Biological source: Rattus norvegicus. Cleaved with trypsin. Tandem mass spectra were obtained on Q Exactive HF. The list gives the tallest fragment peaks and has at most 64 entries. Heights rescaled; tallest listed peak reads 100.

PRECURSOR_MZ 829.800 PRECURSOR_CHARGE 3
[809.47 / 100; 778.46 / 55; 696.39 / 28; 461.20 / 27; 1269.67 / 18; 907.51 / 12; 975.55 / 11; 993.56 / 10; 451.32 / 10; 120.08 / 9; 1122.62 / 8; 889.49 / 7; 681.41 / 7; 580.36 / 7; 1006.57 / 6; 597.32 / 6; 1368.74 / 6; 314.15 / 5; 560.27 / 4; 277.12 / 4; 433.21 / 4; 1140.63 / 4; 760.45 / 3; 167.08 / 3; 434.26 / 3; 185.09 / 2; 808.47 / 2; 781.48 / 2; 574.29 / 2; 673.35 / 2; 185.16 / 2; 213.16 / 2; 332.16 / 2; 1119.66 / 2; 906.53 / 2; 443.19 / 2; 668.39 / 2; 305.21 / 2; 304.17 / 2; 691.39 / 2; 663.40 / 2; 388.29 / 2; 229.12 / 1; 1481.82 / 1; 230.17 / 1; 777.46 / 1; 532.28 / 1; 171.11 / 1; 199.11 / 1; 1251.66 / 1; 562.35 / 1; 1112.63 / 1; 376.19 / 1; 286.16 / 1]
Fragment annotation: {"451.32": "y1", "580.36": "y2", "681.41": "y3", "778.46": "y4", "907.51": "y5", "1006.57": "y6", "1119.66": "y7", "434.26": "b1", "597.32": "b2", "696.39": "b3", "809.47": "b4", "906.53": "b5", "993.56": "b6", "1140.63": "b7", "1269.67": "b8", "1368.74": "b9", "1481.82": "b10", "562.35": "y2-H2O", "663.40": "y3-H2O", "760.45": "y4-H2O", "889.49": "y5-H2O", "975.55": "b6-H2O", "1122.62": "b7-H2O", "1251.66": "b8-H2O", "668.39": "a3", "781.48": "a4", "1112.63": "a7", "167.08": "internal PS-H2O", "171.11": "internal PT-CO", "185.09": "internal PS", "185.16": "internal VL-CO", "199.11": "internal PT", "213.16": "internal VL", "229.12": "internal EV", "277.12": "internal FE", "314.15": "internal PSF-H2O", "332.16": "internal PSF", "376.19": "internal FEV", "461.20": "internal PSFE", "560.27": "internal PSFEV", "673.35": "internal PSFEVL", "120.08": "imm(F)", "305.21": "cleaved tag"}
Peptide matches:
1. [+304.2071]-EYVLPSFEVLVEPTEK[+304.2071] 0.99
Mods: a TMTpro tag on the N-terminus and a TMTpro tag on K16; Bonds covered: 15 of 15; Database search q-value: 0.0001; Observed mass: 2486.378 Da